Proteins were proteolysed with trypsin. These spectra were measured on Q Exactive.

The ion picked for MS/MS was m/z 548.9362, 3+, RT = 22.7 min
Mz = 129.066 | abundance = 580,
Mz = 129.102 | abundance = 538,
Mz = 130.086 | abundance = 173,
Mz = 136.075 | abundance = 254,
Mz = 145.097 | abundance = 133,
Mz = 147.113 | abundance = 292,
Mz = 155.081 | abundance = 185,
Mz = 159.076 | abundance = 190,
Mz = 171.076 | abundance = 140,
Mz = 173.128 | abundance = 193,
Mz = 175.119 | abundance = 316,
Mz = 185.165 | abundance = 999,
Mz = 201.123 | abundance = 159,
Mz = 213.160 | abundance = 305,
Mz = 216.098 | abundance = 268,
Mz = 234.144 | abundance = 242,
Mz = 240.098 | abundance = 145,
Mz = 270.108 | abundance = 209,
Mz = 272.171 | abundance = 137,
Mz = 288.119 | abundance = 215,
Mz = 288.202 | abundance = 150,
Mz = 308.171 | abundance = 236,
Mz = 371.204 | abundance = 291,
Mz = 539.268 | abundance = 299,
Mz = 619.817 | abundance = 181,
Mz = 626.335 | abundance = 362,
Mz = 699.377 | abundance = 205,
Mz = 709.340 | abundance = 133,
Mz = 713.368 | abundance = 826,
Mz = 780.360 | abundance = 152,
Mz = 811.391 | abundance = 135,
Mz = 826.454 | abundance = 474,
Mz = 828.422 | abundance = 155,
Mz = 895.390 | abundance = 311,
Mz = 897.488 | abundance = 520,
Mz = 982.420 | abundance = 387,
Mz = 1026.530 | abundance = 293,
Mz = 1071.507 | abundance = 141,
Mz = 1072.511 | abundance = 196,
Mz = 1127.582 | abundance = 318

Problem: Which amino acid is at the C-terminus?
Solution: R (arginine).

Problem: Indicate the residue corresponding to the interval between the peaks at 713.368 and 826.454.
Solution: Between the peaks lies a gap of 113.086, matching leucine or isoleucine (L/I), for which the residue mass is 113.084.

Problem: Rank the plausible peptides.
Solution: GASSSQTEALSSNHLR (99%)

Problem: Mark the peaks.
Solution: 713.368 = y6 | 129.066 = b2 | 897.488 = y8 | 826.454 = y7 | 626.335 = y5 | 1127.582 = y10 | 175.119 = y1 | 1026.530 = y9 | 216.098 = b3 | 288.202 = y2

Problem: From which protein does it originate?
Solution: B30.2/SPRY domain-containing protein (A0A671YYP9), residues 119 to 134.

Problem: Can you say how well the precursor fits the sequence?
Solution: Compared with the calculated m/z (548.9361), the error amounts to +0.3 ppm.